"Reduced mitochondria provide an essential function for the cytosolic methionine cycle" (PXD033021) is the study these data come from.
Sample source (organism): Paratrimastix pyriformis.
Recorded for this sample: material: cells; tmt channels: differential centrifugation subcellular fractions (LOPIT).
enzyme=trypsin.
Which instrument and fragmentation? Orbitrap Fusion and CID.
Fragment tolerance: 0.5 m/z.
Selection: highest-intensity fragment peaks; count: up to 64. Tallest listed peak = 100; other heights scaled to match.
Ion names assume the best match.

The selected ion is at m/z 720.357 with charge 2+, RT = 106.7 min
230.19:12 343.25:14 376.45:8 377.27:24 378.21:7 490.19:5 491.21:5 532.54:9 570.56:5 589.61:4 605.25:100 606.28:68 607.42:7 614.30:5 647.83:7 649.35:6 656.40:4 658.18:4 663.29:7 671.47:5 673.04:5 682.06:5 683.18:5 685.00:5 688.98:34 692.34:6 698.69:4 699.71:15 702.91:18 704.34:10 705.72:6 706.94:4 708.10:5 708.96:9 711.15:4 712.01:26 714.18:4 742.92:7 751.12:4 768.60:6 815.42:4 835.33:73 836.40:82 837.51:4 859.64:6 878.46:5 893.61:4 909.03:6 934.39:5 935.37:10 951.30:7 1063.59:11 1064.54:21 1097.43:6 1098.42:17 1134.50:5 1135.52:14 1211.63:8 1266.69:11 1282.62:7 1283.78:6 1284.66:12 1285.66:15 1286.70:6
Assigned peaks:
m/z 343.25: b1
m/z 377.27: y3
m/z 378.21: y3 iso1
m/z 490.19: b2
m/z 605.25: y5
m/z 692.34: a4
m/z 835.33: y7
m/z 934.39: b6
m/z 1063.59: b7
m/z 1097.43: y9
m/z 1134.50: b8
Candidates: {"(+229.16)-LFDDDVEAMR": "98%"}
Modified residues: a TMT 6/10/11-plex tag on the N-terminus
Formula: C59[13C]4H99N14[15N]O21S
Share of listed intensity explained: 31%
Source protein: dihydropyrimidine dehydrogenase (NADP(+)) (PAPYR_7651, A0ABQ8UI72)
Organism: Paratrimastix pyriformis
Measured neutral mass: 1438.699 Da
Residues whose order the peaks leave open: M9-R10